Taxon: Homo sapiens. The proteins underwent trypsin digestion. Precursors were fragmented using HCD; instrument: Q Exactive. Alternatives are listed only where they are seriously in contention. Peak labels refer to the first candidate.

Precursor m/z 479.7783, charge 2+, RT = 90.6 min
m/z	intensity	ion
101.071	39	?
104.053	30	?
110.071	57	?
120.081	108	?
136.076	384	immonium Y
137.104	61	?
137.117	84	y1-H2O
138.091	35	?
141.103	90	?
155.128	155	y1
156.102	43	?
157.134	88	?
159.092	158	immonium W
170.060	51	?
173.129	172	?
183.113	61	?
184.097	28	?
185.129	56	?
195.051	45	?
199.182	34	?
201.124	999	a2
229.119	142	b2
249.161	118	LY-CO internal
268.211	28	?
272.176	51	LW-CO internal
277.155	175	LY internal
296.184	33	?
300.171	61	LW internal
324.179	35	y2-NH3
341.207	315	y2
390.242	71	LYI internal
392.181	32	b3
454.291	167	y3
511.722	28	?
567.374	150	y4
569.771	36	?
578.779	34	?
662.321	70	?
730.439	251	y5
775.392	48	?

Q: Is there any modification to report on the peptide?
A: Yes: a heavy SILAC label on K7.

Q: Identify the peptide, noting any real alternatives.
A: DLYILWK(+8) (almost certain, 99%)

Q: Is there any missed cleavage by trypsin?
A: No missed cleavages.

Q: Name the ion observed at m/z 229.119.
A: The ion b2 accounts for m/z 229.119: the first 2 residues (DL), charge 1+.

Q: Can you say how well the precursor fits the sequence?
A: The deviation from the calculated m/z of 479.7780 is +0.6 ppm.